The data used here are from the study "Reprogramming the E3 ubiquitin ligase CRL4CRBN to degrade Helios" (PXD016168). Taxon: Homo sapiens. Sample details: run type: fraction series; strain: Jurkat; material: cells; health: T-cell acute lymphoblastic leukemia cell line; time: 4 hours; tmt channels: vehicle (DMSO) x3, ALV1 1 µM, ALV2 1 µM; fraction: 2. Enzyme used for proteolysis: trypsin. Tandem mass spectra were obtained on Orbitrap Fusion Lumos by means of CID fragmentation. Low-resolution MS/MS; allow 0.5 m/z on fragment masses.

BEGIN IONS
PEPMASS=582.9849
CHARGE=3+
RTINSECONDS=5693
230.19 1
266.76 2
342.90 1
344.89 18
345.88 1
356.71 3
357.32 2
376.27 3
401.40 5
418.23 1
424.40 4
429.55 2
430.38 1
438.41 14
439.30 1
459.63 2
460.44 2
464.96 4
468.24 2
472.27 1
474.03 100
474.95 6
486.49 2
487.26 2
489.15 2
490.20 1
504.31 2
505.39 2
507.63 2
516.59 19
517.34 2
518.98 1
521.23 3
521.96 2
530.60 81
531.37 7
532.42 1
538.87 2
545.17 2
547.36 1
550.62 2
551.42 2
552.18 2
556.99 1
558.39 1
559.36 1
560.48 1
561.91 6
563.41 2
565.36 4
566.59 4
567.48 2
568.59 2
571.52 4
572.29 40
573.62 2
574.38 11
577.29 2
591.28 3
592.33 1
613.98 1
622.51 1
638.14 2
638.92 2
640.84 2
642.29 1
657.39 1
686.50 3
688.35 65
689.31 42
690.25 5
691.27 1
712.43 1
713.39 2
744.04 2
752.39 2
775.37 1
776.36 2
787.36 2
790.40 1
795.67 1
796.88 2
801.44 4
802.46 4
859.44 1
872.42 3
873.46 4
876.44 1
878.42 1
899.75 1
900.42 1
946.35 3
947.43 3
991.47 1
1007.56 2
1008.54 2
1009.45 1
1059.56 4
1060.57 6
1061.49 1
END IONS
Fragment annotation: 504.31 -> y4, 591.28 -> y5, 688.35 -> y6, 344.89 -> y6^2, 801.44 -> y7, 401.40 -> y7^2, 872.42 -> y8, 565.36 -> b3, 356.71 -> b4^2, 438.41 -> b5^2, 946.35 -> b6, 474.03 -> b6^2, 1059.56 -> b7, 530.60 -> b7^2, 574.38 -> y5-NH3, 592.33 -> y5 isotope
Ranking: {"(+229.16)-HTPFYALPSSLER": "99%"}
PTMs: a TMT 6/10/11-plex tag on the N-terminus | Molecular formula: C78[13C]4H124N19[15N]O22 | Monoisotopic mass: 1745.9304 Da | Precursor mass error: +1.4 ppm | Share of listed intensity explained: 54% | Bonds covered: 7 of 12 | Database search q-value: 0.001